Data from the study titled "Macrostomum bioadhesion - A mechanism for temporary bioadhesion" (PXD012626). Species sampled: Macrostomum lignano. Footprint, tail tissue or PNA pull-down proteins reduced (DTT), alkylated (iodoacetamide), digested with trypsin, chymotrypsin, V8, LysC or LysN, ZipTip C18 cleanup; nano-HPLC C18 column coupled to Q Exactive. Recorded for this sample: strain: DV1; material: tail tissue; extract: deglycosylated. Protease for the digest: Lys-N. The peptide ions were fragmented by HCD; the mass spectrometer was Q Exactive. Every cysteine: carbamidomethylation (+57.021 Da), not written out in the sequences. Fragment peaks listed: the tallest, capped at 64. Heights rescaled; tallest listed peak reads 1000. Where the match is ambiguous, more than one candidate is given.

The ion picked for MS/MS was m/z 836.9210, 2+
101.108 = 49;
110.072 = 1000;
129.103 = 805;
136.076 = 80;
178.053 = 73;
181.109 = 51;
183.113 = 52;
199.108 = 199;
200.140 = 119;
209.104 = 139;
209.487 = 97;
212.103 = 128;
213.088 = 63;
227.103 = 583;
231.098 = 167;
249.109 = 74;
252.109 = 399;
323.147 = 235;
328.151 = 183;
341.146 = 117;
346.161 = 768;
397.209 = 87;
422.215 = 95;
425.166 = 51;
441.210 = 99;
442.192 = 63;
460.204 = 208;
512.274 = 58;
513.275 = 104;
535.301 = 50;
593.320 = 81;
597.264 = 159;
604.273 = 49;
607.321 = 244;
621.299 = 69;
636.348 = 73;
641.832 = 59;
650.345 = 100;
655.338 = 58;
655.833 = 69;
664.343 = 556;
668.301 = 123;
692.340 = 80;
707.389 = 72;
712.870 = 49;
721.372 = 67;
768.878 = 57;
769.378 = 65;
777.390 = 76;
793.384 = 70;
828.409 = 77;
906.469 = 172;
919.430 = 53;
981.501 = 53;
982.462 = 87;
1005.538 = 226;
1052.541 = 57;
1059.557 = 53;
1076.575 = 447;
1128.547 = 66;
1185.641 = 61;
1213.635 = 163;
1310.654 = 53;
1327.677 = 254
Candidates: {"KASGNYATLVAHNPET": "99%"}
Formula: C72H113N21O25
Error: +3.5 ppm
Intensity explained: 80%
Bond coverage: 11 of 15
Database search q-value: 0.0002
What each peak is: a1 101.108, Imm-H 110.072, Imm-Y 136.076, internal AH-CO 181.109, b2-NH3 183.113, internal PE-CO 199.108, b2 200.140, internal AH 209.104, internal NP 212.103, internal PE 227.103, y2-H2O 231.098, y2 249.109, internal HN 252.109, internal AHN 323.147, y3-H2O 328.151, internal NPE 341.146, y3 346.161, internal VAHN 422.215, b5-NH3 441.210, y4-H2O 442.192, y4 460.204, y5 597.264, b6-NH3 604.273, b12²⁺ 607.321, b6 621.299, b13-H2O²⁺ 655.338, b13-NH3²⁺ 655.833, b13²⁺ 664.343, y6 668.301, b7 692.340, b14²⁺ 712.870, b15-NH3²⁺ 768.878, b15-NH3²⁺+i 769.378, b15²⁺ 777.390, b8 793.384, p-NH3²⁺ 828.409, b9 906.469, y9 981.501, b10 1005.538, y10 1052.541, b11-NH3 1059.557, b11 1076.575, a12 1185.641, b12 1213.635, b13-NH3 1310.654, b13 1327.677